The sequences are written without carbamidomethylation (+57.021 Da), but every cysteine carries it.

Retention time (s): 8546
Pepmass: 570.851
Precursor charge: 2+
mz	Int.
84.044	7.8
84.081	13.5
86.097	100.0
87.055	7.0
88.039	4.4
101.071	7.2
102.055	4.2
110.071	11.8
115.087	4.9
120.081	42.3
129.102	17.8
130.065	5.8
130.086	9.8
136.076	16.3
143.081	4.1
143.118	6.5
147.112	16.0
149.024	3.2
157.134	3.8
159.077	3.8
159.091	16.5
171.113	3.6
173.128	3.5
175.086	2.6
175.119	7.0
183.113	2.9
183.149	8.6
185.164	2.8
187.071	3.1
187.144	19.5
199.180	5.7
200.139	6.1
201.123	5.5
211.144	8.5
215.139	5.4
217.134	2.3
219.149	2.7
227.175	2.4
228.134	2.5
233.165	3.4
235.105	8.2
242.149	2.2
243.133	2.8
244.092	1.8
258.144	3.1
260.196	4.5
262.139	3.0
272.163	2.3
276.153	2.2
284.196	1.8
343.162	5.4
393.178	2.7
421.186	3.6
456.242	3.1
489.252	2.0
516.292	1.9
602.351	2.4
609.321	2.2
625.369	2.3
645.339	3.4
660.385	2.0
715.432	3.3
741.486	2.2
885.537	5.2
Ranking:
1. AALGLLDNIIK (confidence 99%)
Mods: none; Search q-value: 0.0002; Protein's organism: Schistosoma mansoni; Neutral mass: 1139.687 Da; Stretches of unproven order: G4-L5, D7-I9
Peak identities:
mz,ion
86.097,imm L/I
129.102,y1-H2O
147.112,y1
84.081,imm K-NH3
130.086,y1-NH3
87.055,imm N
343.162,internal-LDN
885.537,y8
115.087,a2
260.196,y2
88.039,imm D
143.081,b2
715.432,y6
456.242,internal-LLDN
602.351,y5
242.149,internal-ALG
284.196,internal-LGL

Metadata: Sample origin: Schistosoma mansoni. The protease here was trypsin.